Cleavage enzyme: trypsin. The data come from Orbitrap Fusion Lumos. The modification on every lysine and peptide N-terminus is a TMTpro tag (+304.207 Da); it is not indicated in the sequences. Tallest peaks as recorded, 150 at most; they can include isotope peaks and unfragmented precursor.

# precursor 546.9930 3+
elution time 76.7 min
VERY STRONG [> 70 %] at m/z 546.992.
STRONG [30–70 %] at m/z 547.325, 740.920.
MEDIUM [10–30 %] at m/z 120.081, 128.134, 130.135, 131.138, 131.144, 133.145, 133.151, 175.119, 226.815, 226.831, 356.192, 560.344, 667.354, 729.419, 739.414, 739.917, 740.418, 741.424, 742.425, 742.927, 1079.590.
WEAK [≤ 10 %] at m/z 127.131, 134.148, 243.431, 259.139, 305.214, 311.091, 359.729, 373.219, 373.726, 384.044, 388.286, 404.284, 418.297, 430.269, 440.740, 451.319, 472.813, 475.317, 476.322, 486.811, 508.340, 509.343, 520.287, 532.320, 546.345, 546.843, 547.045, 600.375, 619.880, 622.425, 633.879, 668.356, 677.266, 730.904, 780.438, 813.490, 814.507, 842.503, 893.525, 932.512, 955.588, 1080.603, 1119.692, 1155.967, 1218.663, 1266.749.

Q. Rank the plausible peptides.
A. VRGELLFFPTR
Assignment confidence: 0.99

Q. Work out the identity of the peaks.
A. y1 = 175.119; y3 = 373.219; y4 = 520.287; y5 = 667.354; y6 = 780.438; y7 = 893.525; y9 = 1079.590; b1 = 404.284; b4^2 = 373.726; b5^2 = 430.269; b6^2 = 486.811; b7 = 1119.692; b7^2 = 560.344; b8 = 1266.749; b8^2 = 633.879; y2-NH3 = 259.139; y3-NH3 = 356.192; y10-NH3 = 1218.663; b3-NH3 = 600.375; b4-NH3 = 729.419; b5-NH3 = 842.503; b6-NH3 = 955.588; precursor^3 = 546.992; immonium F = 120.081; tag ion = 305.214; reporter = 127.131; reporter = 128.134; reporter = 130.135; reporter = 131.138; reporter = 131.144; reporter = 133.145; reporter = 133.151; reporter = 134.148; precursor^3 isotope = 547.325; y5 isotope = 668.356; y9 isotope = 1080.603

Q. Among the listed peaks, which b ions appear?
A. b1, b4, b5, b6, b7 and b8.

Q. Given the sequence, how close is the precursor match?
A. m/z (calc) = 546.9932; error = -0.4 ppm.

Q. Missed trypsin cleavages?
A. Yes; the enzyme missed 1, after R2.

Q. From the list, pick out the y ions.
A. y1, y3, y4, y5, y6, y7 and y9.